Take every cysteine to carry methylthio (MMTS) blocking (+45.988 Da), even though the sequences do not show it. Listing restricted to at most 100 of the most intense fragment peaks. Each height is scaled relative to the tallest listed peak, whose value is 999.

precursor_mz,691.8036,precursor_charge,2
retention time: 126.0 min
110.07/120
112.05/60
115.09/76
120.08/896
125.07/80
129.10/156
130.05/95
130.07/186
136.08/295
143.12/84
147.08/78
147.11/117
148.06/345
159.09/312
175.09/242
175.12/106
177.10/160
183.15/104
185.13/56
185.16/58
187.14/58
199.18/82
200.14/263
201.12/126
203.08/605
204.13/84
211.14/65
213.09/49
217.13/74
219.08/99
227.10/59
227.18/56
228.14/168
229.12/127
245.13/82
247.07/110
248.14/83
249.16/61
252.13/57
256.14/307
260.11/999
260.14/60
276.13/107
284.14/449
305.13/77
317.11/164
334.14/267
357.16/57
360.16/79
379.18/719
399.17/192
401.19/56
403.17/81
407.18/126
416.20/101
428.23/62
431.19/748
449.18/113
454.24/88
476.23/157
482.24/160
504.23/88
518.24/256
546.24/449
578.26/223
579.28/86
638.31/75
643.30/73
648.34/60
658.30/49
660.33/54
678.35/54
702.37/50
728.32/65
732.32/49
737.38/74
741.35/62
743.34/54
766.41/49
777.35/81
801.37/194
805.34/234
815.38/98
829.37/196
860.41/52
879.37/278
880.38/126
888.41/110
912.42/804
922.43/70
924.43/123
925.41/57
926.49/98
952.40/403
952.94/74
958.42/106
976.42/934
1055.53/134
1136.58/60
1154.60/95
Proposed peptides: {"MAGFPPGM[+15.9949]FPWE": "99%"}
Modified residues: oxidation on M8
Monoisotopic mass: 1381.5835 Da
Error: +6.6 ppm
Backbone bonds with an ion: 9 of 11
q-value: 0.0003
Neutral mass: 1381.593 Da
Peak annotations: {"120.08": "imm F", "130.05": "y1-H2O", "148.06": "y1", "159.09": "imm W", "175.09": "a2", "203.08": "b2", "217.13": "int(FP-CO)", "245.13": "int(FP)", "252.13": "int(PPG)", "256.14": "int(PW-CO)", "260.11": "b3", "276.13": "int(AGF)", "284.14": "int(PW)", "334.14": "y2", "379.18": "a4", "399.17": "int(PPGM[+15.9949])", "407.18": "b4", "431.19": "y3", "449.18": "int(PGM[+15.9949]F)", "476.23": "a5", "504.23": "b5", "546.24": "int(PPGM[+15.9949]F)", "578.26": "y4", "643.30": "int(PPGM[+15.9949]FP)", "658.30": "b7", "732.32": "int(PGM[+15.9949]FPW)", "777.35": "a8", "805.34": "b8", "815.38": "y7-CH4SO", "879.37": "y7", "888.41": "b9-CH4SO", "912.42": "y8-CH4SO", "952.40": "b9", "958.42": "y8-H2O", "976.42": "y8"}

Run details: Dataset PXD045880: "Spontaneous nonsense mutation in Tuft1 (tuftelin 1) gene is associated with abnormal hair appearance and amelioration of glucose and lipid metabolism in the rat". Organism: Rattus norvegicus. Recorded for this sample: strain: BXH6 recombinant inbred; material: liver; genotype: wild type. The protease here was trypsin. MS instrument: Orbitrap Exploris 480 | fragmentation: HCD.